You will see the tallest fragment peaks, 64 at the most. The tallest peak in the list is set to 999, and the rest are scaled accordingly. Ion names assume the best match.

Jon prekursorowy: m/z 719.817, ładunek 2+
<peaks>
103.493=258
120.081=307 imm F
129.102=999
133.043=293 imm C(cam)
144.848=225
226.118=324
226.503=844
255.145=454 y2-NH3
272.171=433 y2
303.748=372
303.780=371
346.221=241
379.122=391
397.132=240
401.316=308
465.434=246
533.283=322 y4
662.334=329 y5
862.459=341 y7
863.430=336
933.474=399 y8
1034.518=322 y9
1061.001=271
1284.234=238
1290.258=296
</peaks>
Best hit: EDC[+57.0215]TASLEFNPR [99%]
PTMs: carbamidomethylation on C3 | Intensity explained: 35% | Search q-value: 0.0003 | Source protein: RE66761p (Tom70, Q8MT29) | Residues: 150-161 | Species: Drosophila melanogaster | Observed mass: 1437.619 Da | Residues the ladder does not order: E1-C3, S6-L7, F9-N10, P11-R12

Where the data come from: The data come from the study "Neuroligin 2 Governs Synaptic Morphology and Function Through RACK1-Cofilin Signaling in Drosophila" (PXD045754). This one is from Drosophila melanogaster. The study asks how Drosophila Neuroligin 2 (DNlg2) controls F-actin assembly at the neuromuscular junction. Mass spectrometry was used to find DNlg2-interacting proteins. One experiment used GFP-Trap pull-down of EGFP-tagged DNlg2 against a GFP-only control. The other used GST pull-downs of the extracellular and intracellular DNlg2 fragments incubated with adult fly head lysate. Experimental condition: extract: affinity pull-down. Digestion of the proteins employed trypsin. How were the spectra acquired? On Q Exactive, using HCD.